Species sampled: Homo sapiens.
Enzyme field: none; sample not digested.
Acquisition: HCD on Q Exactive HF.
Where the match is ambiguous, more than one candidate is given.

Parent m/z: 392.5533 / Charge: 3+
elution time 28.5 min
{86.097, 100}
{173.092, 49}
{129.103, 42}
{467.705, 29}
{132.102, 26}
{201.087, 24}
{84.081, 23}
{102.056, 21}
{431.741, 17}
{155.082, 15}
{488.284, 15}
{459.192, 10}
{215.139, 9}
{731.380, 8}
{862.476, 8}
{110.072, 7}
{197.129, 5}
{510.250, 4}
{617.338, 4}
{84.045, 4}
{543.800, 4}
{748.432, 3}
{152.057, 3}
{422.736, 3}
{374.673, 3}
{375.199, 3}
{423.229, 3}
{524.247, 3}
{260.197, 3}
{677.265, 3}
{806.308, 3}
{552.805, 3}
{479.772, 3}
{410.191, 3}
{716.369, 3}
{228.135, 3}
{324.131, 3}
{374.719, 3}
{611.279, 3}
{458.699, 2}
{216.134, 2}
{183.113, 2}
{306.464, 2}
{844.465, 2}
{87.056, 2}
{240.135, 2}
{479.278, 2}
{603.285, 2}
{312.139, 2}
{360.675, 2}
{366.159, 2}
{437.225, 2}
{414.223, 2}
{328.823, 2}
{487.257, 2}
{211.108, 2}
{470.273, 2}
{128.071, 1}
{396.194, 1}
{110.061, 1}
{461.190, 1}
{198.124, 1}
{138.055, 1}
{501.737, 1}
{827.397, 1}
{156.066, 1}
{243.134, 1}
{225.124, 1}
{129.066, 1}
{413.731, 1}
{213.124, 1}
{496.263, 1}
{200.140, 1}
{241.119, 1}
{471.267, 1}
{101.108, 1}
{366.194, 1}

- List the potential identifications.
  AEINSRTGSKL (confident)

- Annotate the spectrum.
  84.045  E-H2O immonium
84.081  K-NH3 immonium
86.097  L/I immonium
87.056  N immonium
101.108  K immonium
102.056  E immonium
132.102  y1
173.092  a2
198.124  SK-H2O internal
200.140  IN-CO internal
201.087  b2
215.139  EI-CO internal
216.134  SK internal
225.124  EI-H2O internal
228.135  IN internal
243.134  EI internal
260.197  y2
374.719  y7^2
422.736  y8-H2O^2
423.229  y8-NH3^2
431.741  y8^2
471.267  INSR internal
479.278  y9-H2O^2
479.772  y9-NH3^2
488.284  y9^2
543.800  y10-H2O^2
552.805  y10^2
748.432  y7
844.465  y8-H2O
862.476  y8

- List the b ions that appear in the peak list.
  b2.

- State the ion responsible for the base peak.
  Ion: L/I immonium. m/z: 86.097. Corresponds to the immonium ion of leucine or isoleucine.

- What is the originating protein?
  Ankyrin repeat and KH domain-containing protein 1 (ANKHD1, Q8IWZ3), residues 1179 to 1189; it is shared, with other genes numbering 1.